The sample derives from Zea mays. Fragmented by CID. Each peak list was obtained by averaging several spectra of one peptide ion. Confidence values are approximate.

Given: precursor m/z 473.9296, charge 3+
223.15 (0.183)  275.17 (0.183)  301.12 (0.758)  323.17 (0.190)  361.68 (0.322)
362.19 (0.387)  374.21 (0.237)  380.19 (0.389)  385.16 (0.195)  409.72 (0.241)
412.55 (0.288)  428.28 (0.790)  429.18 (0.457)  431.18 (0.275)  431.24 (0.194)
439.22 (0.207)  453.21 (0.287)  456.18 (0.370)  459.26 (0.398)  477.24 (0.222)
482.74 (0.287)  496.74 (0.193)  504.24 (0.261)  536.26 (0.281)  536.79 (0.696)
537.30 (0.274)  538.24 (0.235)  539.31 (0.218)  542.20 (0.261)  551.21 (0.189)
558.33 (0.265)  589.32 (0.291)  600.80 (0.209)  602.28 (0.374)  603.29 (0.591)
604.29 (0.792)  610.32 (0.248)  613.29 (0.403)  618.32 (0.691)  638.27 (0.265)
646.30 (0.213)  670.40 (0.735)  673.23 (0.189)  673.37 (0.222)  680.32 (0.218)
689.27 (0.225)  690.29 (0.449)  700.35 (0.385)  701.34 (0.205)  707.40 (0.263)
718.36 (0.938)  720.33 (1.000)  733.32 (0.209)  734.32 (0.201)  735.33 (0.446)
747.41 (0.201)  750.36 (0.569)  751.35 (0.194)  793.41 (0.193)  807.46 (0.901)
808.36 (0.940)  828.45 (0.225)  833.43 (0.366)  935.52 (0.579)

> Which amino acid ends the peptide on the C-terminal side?
K, lysine.

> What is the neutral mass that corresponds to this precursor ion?
1418.767 Da, from (m/z − 1.00728) × 3.

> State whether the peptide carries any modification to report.
Nope.

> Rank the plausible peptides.
AIYHQHLEPLAK (prob. 99%)

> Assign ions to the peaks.
428.28 -> y4, 670.40 -> y6, 807.46 -> y7, 935.52 -> y8, 536.79 -> y9^2+, 618.32 -> y10^2+, 412.55 -> y10^3+, 613.29 -> b5, 750.36 -> b6, 496.74 -> b8^2+, 539.31 -> y5-H2O, 459.26 -> y8-H2O^2+, 733.32 -> b6-NH3, 536.26 -> b9-H2O^2+, 380.19 -> internal HLE, 429.18 -> internal YHQ, 477.24 -> internal HLEP, 734.32 -> b6-NH3 isotope, 751.35 -> b6 isotope